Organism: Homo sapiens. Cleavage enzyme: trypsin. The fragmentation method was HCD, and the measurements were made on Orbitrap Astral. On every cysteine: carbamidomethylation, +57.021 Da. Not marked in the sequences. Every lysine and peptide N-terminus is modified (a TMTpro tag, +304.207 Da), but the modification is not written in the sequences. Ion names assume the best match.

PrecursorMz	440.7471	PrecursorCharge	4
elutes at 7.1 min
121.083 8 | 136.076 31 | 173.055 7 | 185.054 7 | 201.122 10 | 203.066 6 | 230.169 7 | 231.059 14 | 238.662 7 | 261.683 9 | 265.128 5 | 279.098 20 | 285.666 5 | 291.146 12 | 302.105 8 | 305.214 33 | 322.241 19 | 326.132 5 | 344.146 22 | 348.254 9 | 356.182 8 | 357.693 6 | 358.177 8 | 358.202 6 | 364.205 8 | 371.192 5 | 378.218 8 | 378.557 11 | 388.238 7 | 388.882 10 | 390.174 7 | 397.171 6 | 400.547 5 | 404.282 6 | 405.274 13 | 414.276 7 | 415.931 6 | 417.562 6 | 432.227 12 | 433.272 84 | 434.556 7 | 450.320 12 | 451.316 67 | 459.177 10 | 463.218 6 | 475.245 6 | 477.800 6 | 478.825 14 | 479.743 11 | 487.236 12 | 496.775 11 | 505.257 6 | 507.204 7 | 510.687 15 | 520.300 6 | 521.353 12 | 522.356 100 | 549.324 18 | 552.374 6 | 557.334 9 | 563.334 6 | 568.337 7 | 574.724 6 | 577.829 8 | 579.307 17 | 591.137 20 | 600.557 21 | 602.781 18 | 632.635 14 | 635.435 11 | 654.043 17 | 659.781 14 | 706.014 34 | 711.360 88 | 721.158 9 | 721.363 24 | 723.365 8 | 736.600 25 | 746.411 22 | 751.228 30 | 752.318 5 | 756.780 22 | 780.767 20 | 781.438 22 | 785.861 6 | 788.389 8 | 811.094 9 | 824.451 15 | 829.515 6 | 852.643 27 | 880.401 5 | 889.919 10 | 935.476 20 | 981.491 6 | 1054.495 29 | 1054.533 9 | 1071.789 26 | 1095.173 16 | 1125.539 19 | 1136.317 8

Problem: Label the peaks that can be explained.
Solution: {"451.316": "y1+", "522.356": "y2+", "261.683": "y2++", "635.435": "y3+", "433.272": "b1+", "711.360": "b3+", "824.451": "b4+", "1054.495": "b6+", "1125.539": "b7+", "579.307": "b2-NH3+", "405.274": "a1+", "568.337": "a2+", "344.146": "internal DID", "371.192": "internal DAIA", "507.204": "internal YDID", "136.076": "immonium Y", "305.214": "intact tag"}

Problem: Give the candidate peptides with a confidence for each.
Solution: {"QYDIDDAIAK": "almost certain, 99%"}